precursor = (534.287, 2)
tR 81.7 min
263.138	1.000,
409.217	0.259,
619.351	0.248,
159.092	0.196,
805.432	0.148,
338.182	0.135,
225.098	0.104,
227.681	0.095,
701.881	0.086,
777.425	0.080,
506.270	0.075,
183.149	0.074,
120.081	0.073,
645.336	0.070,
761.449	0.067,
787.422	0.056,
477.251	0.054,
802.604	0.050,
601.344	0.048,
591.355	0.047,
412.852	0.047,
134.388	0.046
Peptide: SHLAPLWPF
How sure: 99%
Elemental formula: C54H74N12O11
Monoisotopic mass: 1066.5600 Da
Share of listed intensity explained: 78%
Backbone bonds with an ion: 6 of 8
Protein match: Neuroplastin (NPTN, Q9Y639)
Location: 335-343
Observed mass: 1066.559 Da
Peptide ends: one end was not made by the enzyme
Peak identities: 120.081 (immonium F) | 159.092 (immonium W) | 225.098 (b2) | 263.138 (y2) | 338.182 (b3) | 409.217 (b4) | 506.270 (b5) | 591.355 (a6) | 601.344 (b6-H2O) | 619.351 (b6) | 787.422 (b7-H2O) | 805.432 (b7)

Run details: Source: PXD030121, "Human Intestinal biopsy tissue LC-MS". The sample analysed here came from Homo sapiens. Conditions of this sample: material: colon biopsy tissue; clinical group: severe ulcerative colitis; treatment: none (no infliximab history). The proteins underwent trypsin digestion. Spectra from Orbitrap Exploris 480, fragmentation method HCD.